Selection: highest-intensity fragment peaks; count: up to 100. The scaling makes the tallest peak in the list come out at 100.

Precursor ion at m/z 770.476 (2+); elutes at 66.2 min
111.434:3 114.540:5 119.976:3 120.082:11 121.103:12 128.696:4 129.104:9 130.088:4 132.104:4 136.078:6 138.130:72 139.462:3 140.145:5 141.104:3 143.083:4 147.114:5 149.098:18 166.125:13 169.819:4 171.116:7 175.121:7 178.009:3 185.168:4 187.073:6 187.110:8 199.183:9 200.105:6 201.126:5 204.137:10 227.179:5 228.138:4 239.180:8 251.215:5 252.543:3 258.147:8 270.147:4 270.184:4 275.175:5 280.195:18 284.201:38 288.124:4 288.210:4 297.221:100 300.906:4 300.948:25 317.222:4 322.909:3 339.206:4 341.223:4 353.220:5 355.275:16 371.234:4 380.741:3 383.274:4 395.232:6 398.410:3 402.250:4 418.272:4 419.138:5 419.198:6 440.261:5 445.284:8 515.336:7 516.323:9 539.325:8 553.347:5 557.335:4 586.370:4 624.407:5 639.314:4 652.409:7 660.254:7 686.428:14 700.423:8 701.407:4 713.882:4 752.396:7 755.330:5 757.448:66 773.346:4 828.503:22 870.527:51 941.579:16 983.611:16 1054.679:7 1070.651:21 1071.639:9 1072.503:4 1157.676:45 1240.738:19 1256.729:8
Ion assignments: 175.121 is y1 +R; 288.210 is y2 +L; 402.250 is y3 +N; 515.336 is y4 +L; 586.370 is y5 +A; 700.423 is y6 +N; 757.448 is y7 +G; 870.527 is y8 +L; 983.611 is y9 +I; 1070.651 is y10 +S; 1157.676 is y11 +S; 171.116 is b2 +IG; 284.201 is b3 +L; 383.274 is b4 +V; 557.335 is b6 +SS; 539.325 is b6-18; 652.409 is b7-18; 355.275 is a4; 270.184 is int. GLV; 341.223 is int. LNL; 371.234 is int. SILG
Peptide matches:
* IGLVSSILGNALNLR 99%
Modified residues: none
Chemical formula: C68H122N20O20
Theoretical neutral mass: 1538.9144 Da
Share of listed intensity explained: 34%
Bonds covered: 13 of 14
Neutral mass: 1538.937 Da
Residues the ladder does not order: I1-G2

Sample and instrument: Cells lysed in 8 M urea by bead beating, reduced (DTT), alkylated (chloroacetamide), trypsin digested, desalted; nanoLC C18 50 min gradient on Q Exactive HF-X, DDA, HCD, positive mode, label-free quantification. Proteins were digested with trypsin. Tandem mass spectra were obtained on Q Exactive HF-X by means of HCD fragmentation.